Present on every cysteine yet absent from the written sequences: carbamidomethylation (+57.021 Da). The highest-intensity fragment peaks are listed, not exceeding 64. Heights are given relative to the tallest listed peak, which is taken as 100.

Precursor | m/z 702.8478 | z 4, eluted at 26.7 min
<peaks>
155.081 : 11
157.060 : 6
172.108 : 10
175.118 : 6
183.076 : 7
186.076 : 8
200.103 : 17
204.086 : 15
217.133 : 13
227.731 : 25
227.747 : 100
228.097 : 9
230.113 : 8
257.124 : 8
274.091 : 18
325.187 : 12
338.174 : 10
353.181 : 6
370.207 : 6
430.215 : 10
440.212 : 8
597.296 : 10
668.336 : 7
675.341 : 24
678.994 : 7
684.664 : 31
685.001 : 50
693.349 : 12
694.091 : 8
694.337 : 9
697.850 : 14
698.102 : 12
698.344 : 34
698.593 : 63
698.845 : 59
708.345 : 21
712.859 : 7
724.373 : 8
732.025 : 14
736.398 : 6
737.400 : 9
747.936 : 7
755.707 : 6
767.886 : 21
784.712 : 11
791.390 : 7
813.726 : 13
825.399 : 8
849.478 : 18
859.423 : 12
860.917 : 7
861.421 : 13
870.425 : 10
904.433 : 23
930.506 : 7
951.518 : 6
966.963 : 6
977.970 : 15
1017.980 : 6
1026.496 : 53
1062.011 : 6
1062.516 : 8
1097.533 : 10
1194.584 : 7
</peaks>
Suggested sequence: QAGLSSAAAPFSADSPRPTHPSPQSSTR
Conf.: very high
Modifications: none
Chemical formula: C118H186N38O42
Monoisotopic mass: 2807.3587 Da
Measured neutral mass: 2807.362 Da
Stretches of unproven order: Q1-A2, P16-R17, T19-H20, P21-S22, P23-T27
Ions assigned: 172.108 (a2); 175.118 (y1); 183.076 (b2-NH3); 200.103 (b2); 230.113 (internal SAA); 257.124 (b3); 338.174 (y6^2+); 353.181 (b4-NH3); 370.207 (b4); 430.215 (y8^2+); 440.212 (b5-NH3); 597.296 (b7-H2O); 668.336 (b8-H2O); 675.341 (y6); 684.664 (y19^3+); 685.001 (y19^3+ iso1); 698.344 (prec-H2O^4+); 698.593 (prec-NH3^4+); 698.845 (prec-NH3^4+ iso1); 708.345 (y20^3+); 724.373 (y13^2+); 732.025 (y21^3+); 755.707 (y22^3+); 767.886 (y14^2+); 784.712 (y23^3+); 813.726 (y24^3+); 825.399 (y15^2+); 859.423 (y8); 860.917 (y16^2+); 861.421 (y16^2+ iso1); 870.425 (y26^3+); 904.433 (y17^2+); 966.963 (b20-NH3^2+); 977.970 (y18^2+); 1017.980 (y19-NH3^2+); 1026.496 (y19^2+); 1062.011 (y20^2+); 1062.516 (y20^2+ iso1); 1097.533 (y10); 1194.584 (y11)

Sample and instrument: Proteolysis: trypsin. Fragmentation mode: HCD.